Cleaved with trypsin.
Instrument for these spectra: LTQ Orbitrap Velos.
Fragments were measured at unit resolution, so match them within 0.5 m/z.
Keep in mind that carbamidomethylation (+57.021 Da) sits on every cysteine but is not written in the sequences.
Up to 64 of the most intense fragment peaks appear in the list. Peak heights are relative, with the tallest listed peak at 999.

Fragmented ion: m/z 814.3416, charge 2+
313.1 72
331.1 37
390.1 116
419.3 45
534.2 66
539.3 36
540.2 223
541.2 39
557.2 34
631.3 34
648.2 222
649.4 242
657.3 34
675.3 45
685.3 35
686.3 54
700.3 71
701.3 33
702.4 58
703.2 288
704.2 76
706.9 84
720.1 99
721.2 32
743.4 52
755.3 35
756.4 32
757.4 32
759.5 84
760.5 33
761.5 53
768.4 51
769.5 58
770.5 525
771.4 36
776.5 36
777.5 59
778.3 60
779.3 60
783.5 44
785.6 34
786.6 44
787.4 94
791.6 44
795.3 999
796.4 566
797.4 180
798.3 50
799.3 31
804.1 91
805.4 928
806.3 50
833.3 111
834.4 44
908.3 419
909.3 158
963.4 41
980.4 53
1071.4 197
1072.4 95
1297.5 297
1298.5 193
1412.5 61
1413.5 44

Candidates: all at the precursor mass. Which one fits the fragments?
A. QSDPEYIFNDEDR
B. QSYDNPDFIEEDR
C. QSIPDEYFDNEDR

Answer: A
Series b and y, matched ions: 15 for A, 3 for B and 8 for C.

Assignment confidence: 99%
Annotated peaks: 313.1: b(3)-18 | 331.1: b(3) | 534.2: y(4) | 539.3: b(5)-18 | 540.2: b(5)-17 | 541.2: b(5)-17 iso1 | 557.2: b(5) | 648.2: y(5) | 649.4: y(10)^2+ | 703.2: b(6)-17 | 704.2: b(6)-17 iso1 | 706.9: y(11)^2+ | 720.1: b(6) | 721.2: b(6) iso1 | 778.3: y(6)-17 | 795.3: y(6) | 796.4: y(6) iso1 | 805.4: p-18^2+ | 833.3: b(7) | 834.4: b(7) iso1 | 908.3: y(7) | 909.3: y(7) iso1 | 963.4: b(8)-17 | 980.4: b(8) | 1071.4: y(8) | 1072.4: y(8) iso1 | 1297.5: y(10) | 1298.5: y(10) iso1 | 1412.5: y(11) | 1413.5: y(11) iso1